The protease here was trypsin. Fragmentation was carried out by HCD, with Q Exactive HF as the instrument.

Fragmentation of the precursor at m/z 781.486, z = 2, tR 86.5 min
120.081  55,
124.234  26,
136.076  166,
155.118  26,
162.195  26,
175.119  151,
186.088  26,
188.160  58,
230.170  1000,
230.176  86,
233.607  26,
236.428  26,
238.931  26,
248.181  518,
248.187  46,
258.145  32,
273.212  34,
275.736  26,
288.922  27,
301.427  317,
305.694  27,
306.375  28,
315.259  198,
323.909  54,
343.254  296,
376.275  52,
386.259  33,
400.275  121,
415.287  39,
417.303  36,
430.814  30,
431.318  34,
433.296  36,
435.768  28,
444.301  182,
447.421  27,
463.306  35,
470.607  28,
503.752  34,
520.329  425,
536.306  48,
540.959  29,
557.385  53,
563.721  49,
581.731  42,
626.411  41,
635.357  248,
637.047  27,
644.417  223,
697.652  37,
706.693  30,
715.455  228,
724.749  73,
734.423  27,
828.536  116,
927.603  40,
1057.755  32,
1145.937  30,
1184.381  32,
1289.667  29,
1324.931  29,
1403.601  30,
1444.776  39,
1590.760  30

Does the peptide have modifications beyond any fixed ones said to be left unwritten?
Yes. On the peptide: a TMT 6/10/11-plex tag on the N-terminus and a TMT 6/10/11-plex tag on K10.

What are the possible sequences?
[TMT6plex]-LTLSALVDGK[TMT6plex]S
Confidence in the match: 0.99

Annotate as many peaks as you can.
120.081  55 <?>,
124.234  26 <?>,
136.076  166 <?>,
155.118  26 <?>,
162.195  26 <?>,
175.119  151 <?>,
186.088  26 <?>,
188.160  58 <?>,
230.170  1000 <tag ion>,
230.176  86 <?>,
233.607  26 <?>,
236.428  26 <?>,
238.931  26 <?>,
248.181  518 <?>,
248.187  46 <?>,
258.145  32 <?>,
273.212  34 <?>,
275.736  26 <?>,
288.922  27 <?>,
301.427  317 <?>,
305.694  27 <?>,
306.375  28 <?>,
315.259  198 <a1>,
323.909  54 <?>,
343.254  296 <b1>,
376.275  52 <?>,
386.259  33 <?>,
400.275  121 <?>,
415.287  39 <?>,
417.303  36 <?>,
430.814  30 <?>,
431.318  34 <?>,
433.296  36 <?>,
435.768  28 <?>,
444.301  182 <b2>,
447.421  27 <?>,
463.306  35 <y2>,
470.607  28 <?>,
503.752  34 <?>,
520.329  425 <y3>,
536.306  48 <?>,
540.959  29 <?>,
557.385  53 <b3>,
563.721  49 <?>,
581.731  42 <?>,
626.411  41 <b4-H2O>,
635.357  248 <y4>,
637.047  27 <?>,
644.417  223 <b4>,
697.652  37 <?>,
706.693  30 <?>,
715.455  228 <b5>,
724.749  73 <?>,
734.423  27 <y5>,
828.536  116 <b6>,
927.603  40 <b7>,
1057.755  32 <?>,
1145.937  30 <?>,
1184.381  32 <?>,
1289.667  29 <?>,
1324.931  29 <?>,
1403.601  30 <?>,
1444.776  39 <?>,
1590.760  30 <?>

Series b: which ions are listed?
b1, b2, b3, b4, b5, b6 and b7.

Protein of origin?
Non-selective voltage-gated ion channel VDAC2 (Vdac2, Q60930), residues 269 to 279.